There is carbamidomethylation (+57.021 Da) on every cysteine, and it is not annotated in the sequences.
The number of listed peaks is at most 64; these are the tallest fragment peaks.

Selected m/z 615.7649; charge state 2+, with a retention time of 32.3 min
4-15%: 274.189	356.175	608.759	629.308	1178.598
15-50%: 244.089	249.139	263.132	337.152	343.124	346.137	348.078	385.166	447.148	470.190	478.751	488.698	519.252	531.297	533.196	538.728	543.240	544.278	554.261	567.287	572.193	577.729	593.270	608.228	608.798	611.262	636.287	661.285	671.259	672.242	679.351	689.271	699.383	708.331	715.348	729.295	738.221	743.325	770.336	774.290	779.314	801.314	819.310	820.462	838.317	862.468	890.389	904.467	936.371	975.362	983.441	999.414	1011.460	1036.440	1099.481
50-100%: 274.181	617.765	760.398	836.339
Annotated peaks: b5-H2O 470.190; b7-H2O 671.259; b7-NH3 672.242; b7 689.271; y6 743.325; b8-NH3 819.310; b8 836.339; b9 999.414
Proposed sequence: SGDLDSNFYVN 0.65
Observed mass: 1229.515 Da

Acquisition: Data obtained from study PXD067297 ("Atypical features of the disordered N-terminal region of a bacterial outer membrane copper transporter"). Sample source (organism): Caulobacter vibrioides NA1000. Experimental condition: strain: NA1000; medium: PYE. Digest: trypsin. Analysis was carried out on timsTOF Pro.